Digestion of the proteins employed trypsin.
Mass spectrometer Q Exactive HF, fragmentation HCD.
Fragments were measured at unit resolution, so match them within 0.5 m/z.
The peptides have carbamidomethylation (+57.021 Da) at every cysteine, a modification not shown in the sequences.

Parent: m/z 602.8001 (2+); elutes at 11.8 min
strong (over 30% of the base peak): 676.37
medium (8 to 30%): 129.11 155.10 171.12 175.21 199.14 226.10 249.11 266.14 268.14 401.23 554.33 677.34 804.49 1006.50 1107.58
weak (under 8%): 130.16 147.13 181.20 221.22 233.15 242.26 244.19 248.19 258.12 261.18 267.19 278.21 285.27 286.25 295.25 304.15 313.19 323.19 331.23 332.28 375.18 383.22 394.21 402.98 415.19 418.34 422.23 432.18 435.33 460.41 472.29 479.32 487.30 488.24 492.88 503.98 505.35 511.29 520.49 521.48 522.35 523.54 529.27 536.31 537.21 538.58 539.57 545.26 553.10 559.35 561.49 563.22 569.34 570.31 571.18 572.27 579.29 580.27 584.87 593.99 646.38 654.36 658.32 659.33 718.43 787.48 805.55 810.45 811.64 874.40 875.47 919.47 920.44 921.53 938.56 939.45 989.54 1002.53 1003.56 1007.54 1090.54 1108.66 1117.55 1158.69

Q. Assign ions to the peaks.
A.
mz,ion
171.12,a(2)+
175.21,y(1)+
181.20,b(2)-H2O+
199.14,b(2)+
258.12,a(3)+
268.14,b(3)-H2O+
286.25,b(3)+
383.22,b(4)-H2O+
401.23,b(4)+
418.34,y(3)-NH3+
435.33,y(3)+
505.35,y(4)-NH3+
511.29,b(5)-H2O+
529.27,b(5)+
554.33,y(10)++
579.29,y(5)+
580.27,y(5)+ 13C
658.32,y(6)-H2O+
659.33,y(6)-NH3+
676.37,y(6)+
677.34,y(6)+ 13C
787.48,y(7)-NH3+
804.49,y(7)+
805.55,y(7)+ 13C
919.47,y(8)+
920.44,y(8)+ 13C
989.54,y(9)-NH3+
1002.53,a(10)+
1006.50,y(9)+
1007.54,y(9)+ 13C
1090.54,y(10)-NH3+
1107.58,y(10)+
1108.66,y(10)+ 13C

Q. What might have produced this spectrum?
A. PTSDKPGSPYR (99%)

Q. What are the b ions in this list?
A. b2, b3, b4 and b5.

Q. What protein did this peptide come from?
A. Long-chain-fatty-acid--CoA ligase 4 (ACSL4, O60488), residues 50 to 60.

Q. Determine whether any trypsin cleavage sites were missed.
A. No missed sites.